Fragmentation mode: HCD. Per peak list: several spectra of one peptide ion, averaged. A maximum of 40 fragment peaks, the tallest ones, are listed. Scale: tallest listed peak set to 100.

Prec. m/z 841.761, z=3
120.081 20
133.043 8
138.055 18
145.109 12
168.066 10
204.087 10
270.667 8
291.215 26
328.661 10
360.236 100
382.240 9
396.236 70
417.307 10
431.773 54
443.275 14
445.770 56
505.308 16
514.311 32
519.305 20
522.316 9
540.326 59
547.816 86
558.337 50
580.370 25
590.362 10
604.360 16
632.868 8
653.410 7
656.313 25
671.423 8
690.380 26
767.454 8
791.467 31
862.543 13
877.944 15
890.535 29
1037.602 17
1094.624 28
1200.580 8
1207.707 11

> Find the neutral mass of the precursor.
Computed: 2522.261 Da. Method: (m/z − 1.00728) × 3.

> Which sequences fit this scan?
* [iTRAQ4plex]-K[iTRAQ4plex]YPNVFGIGDC[Carbamidomethyl]TNLPTS[Phospho]K[iTRAQ4plex] 95%

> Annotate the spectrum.
imm. F	120.081
imm. C(cam)	133.043
whole tag	145.109
y1	291.215
y4^2+	328.661
y2-H3PO4	360.236
b4^2+	396.236
b1	417.307
b5^2+	445.770
b6^2+	519.305
b7^2+	547.816
y4-H3PO4	558.337
b2	580.370
b8^2+	604.360
b9^2+	632.868
y4	656.313
y5-H3PO4	671.423
b10^2+	690.380
b4	791.467
a5	862.543
b13^2+	877.944
b5	890.535
b6	1037.602
b7	1094.624
b8	1207.707

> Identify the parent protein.
Sulfide:quinone oxidoreductase, mitochondrial (Sqor, Q9R112), residues 327 to 344.

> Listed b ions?
b1, b2, b4, b5, b6, b7, b8, b9, b10 and b13.

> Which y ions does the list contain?
y1 and y4.

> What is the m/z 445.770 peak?
At m/z 445.770: b5^2+, corresponding to the first 5 residues (KYPNV), charge 2+.